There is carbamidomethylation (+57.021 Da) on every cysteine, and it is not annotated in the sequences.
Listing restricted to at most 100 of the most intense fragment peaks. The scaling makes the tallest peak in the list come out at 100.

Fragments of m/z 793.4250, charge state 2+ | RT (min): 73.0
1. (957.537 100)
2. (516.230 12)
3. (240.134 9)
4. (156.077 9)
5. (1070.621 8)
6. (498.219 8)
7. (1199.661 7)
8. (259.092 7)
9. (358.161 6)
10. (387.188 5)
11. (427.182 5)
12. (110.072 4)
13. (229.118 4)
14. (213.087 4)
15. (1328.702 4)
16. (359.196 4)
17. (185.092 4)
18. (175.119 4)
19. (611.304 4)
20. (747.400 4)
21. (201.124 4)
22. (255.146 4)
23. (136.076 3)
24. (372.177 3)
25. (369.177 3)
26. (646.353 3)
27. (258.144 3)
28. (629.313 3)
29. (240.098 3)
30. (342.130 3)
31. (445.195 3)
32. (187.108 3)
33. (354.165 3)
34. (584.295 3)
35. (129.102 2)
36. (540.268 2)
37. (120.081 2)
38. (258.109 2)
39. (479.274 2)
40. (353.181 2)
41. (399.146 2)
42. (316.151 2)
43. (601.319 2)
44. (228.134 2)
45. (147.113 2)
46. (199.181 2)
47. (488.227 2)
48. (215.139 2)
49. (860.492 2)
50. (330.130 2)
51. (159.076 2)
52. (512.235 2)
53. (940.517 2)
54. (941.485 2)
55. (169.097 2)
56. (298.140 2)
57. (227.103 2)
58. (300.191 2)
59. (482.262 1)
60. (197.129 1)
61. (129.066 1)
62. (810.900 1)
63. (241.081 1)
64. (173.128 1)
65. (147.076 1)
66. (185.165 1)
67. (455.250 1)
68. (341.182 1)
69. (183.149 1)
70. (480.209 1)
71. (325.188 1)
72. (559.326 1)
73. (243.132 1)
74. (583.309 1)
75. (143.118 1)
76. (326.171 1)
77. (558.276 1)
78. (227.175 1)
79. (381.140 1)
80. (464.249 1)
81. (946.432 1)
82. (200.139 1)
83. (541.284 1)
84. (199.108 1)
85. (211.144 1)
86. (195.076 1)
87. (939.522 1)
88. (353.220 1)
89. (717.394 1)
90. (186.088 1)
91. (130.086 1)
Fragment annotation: 159.076 [b2], 169.097 [int(SV-H2O)], 175.119 [y1], 183.149 [int(IP-CO)], 187.108 [int(SV)], 197.129 [int(LT-H2O)], 201.124 [int(VE-CO)], 211.144 [int(IP)], 215.139 [int(LT)], 229.118 [int(VE)], 240.134 [b3-H2O], 241.081 [int(EE-H2O)], 258.144 [b3], 259.092 [int(EE)], 298.140 [int(SVE-H2O)], 316.151 [int(SVE)], 354.165 [int(EEI-H2O)], 358.161 [int(VEE)], 359.196 [a4], 369.177 [b4-H2O], 372.177 [int(EEI)], 387.188 [b4], 445.195 [int(SVEE)], 479.274 [y9^2], 498.219 [b5-H2O], 516.230 [b5], 559.326 [y5], 601.319 [a6], 611.304 [b6-H2O], 629.313 [b6], 646.353 [y6], 747.400 [y7], 860.492 [y8], 939.522 [y9-H2O], 957.537 [y9], 1070.621 [y10], 1199.661 [y11], 1328.702 [y12]
Putative IDs:
#1 ASVEEIPLTSAALER: confident
PTMs: none | Molecular formula: C68H116N18O25 | Calculated mass: 1584.8359 Da | Matched intensity: 69% | Backbone bonds with an ion: 10 of 14 | From protein: RuvB-like helicase (GL50803_009825, A8BGC8) | Residues: 380-394 | Protein's organism: Giardia intestinalis | Residues the ladder does not order: A1-S2, A11-E14

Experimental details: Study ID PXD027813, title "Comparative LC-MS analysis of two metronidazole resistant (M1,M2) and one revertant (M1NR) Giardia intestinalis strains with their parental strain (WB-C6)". The sample material stems from Giardia lamblia ATCC 50803. The sample: material: trophozoite cells; medium: TYI-S-33; strain: WB-C6; genotype: parental, metronidazole sensitive. Enzyme: trypsin. Mass spectrometer: Q Exactive Plus. Fragmentation method: HCD.